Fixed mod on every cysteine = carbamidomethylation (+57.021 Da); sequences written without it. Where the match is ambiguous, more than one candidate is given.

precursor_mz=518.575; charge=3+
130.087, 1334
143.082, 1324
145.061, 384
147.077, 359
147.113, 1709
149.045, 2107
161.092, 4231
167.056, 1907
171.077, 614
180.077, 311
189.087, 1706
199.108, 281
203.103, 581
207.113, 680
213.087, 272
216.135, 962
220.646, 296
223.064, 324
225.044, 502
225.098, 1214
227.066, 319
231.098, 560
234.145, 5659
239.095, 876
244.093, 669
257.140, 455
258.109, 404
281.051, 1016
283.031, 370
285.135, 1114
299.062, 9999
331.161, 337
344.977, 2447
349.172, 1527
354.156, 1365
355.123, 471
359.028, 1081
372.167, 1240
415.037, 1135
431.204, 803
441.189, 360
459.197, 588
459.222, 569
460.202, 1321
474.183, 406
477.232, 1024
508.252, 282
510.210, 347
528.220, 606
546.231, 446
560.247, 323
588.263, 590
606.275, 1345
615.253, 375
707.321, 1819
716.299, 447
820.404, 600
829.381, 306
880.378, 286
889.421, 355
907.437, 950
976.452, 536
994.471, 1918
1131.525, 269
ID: TSSFHSSLTEQDSK (firm, 99%)
Elemental formula: C64H100N18O27 | Calculated mass: 1552.7005 Da | Bond coverage: 11 of 13 | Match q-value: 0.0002 | Observed mass: 1552.703 Da
Explained peaks: y1 (147.113), y2 (234.145), y3 (349.172), y4 (477.232), y5 (606.275), y6 (707.321), y7 (820.404), y8 (907.437), y9 (994.471), y10 (1131.525), b2 (189.087), b5 (560.247), y1-NH3 (130.087), y2-H2O (216.135), y3-H2O (331.161), y4-H2O (459.222), y4-NH3 (460.202), y5-H2O (588.263), y8-H2O (889.421), y9-H2O (976.452), b2-H2O (171.077), b3-H2O (258.109), b7-H2O (716.299), b8-H2O (829.381), a2 (161.092), TE-CO internal (203.103), TE-H2O internal (213.087), HS internal (225.098), TE internal (231.098), QD internal (244.093), FH-CO internal (257.140), FH internal (285.135), SFH-H2O internal (354.156), SFH internal (372.167), SSFH internal (459.197), TEQD internal (474.183)

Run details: Species sampled: Equus caballus. Sample details: material: synovial fluid; health: osteoarthritis; extract: ProteoMiner low-abundance protein enrichment, on-bead tryptic digest. The peptides come from proteins digested with trypsin. The measurements were made on Q Exactive.